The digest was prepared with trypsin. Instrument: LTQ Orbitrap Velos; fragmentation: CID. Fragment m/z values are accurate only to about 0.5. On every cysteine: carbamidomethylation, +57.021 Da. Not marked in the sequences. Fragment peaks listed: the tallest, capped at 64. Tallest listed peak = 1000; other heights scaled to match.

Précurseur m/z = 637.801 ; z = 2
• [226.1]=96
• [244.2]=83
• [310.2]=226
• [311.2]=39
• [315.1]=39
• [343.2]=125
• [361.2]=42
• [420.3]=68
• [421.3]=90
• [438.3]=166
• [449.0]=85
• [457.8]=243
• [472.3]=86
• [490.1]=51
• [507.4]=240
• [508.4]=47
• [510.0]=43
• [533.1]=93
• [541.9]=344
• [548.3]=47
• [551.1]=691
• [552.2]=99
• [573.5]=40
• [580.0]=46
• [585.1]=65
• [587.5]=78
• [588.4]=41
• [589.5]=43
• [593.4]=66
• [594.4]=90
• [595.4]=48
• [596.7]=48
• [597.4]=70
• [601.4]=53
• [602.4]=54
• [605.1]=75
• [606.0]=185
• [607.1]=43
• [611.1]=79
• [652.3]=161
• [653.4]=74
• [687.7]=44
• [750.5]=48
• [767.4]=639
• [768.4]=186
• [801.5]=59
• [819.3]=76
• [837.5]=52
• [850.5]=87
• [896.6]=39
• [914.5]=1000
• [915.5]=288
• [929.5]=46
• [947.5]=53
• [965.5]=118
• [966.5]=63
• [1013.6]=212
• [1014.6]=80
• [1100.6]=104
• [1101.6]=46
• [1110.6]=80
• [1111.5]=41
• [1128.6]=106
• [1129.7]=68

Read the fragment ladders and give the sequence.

The precursor has m/z 637.801 and charge 2+, which gives a neutral mass of 1273.587 Da.

In the y series, reading runs from the C-terminus and begins at water plus a proton (19.018):
y2 310.2: +291.2 = possibly C(+57.02) + M, or K/Q + Y
y3 438.3: +128.1 = K/Q
y5 652.3: +214.0 = possibly D + V, or L/I + T
y6 767.4: +115.1 = D
y7 914.5: +147.1 = a gap consistent with F, or M(+15.99)
y8 1013.6: +99.1 = V
y9 1100.6: +87.0 = S
Step from the last y ion to MH+: 174.0 = a gap consistent with S + S

Take a proton (1.007) as the start and read the b series from the N-terminus:
b 361.2: +360.2 = residues left unassigned
b 837.5: +476.3 = residues left unassigned
b 965.5: +128.0 = K/Q
b 1128.6: +163.1 = Y
Delta (MH+ - H2O - last b): 128.0 = K/Q

These steps get as far as (174.0 Da)SV(147.1 Da)D(214.0 Da)(K/Q)Y(K/Q), leaving the gaps open.

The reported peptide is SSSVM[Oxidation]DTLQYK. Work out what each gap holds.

SS accounts for the 174.0 gap (calc. 174.064).
M[Oxidation] accounts for the 147.1 gap (calc. 147.035).
TL accounts for the 214.0 gap (calc. 214.132).
Whole peptide: calculated 1273.586 Da, measured 1273.587.

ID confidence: secure
What each peak is: b_3-H2O = 244.2, y_2 = 310.2, b_4-H2O = 343.2, b_4 = 361.2, y_3-H2O = 420.3, y_3-NH3 = 421.3, y_3 = 438.3, y_7-H2O++ = 449.0, y_7++ = 457.8, y_8++ = 507.4, y_9-H2O++ = 541.9, y_9++ = 551.1, y_10++ = 594.4, y_5 = 652.3, y_5 isotope = 653.4, y_6-NH3 = 750.5, y_6 = 767.4, y_6 isotope = 768.4, b_8-H2O = 819.3, b_8 = 837.5, y_7-H2O = 896.6, y_7 = 914.5, y_7 isotope = 915.5, b_9-H2O = 947.5, b_9 = 965.5, b_9 isotope = 966.5, y_8 = 1013.6, y_8 isotope = 1014.6, y_9 = 1100.6, y_9 isotope = 1101.6, b_10 = 1128.6, b_10 isotope = 1129.7